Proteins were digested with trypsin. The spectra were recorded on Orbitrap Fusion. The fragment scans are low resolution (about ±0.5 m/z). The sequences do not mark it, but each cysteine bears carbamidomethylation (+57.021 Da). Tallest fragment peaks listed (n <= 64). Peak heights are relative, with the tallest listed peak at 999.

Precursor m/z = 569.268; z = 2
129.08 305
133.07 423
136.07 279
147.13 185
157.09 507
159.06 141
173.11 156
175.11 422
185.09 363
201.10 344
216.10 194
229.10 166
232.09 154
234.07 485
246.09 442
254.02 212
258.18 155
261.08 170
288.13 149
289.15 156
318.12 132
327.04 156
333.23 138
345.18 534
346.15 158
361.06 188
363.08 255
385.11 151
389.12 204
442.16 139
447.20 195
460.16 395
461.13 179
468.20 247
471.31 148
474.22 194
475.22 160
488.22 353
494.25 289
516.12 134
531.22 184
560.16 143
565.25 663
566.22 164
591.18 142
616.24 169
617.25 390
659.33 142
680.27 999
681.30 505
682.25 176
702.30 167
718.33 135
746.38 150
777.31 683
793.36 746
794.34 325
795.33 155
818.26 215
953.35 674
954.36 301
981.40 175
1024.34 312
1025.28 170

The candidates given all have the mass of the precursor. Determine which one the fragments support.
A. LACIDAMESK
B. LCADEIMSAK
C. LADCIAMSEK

Option A, LACIDAMESK.

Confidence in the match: confident
Fragment matches: y6 = 680.27; y7 = 793.36; y8 = 953.35; y5 = 565.25; b3 = 345.18; a2 = 157.09; y6 isotope = 681.30; y2 = 234.07; b2 = 185.09; y7 isotope = 794.34; y9 = 1024.34; y1-H2O = 129.08; y8 isotope = 954.36; y4 = 494.25; y3 = 363.08; y2-H2O = 216.10; y1 = 147.13; y9 isotope = 1025.28; a6 = 616.24; y5 isotope = 566.22; b3-H2O = 327.04; precursor-H2O 2+ = 560.16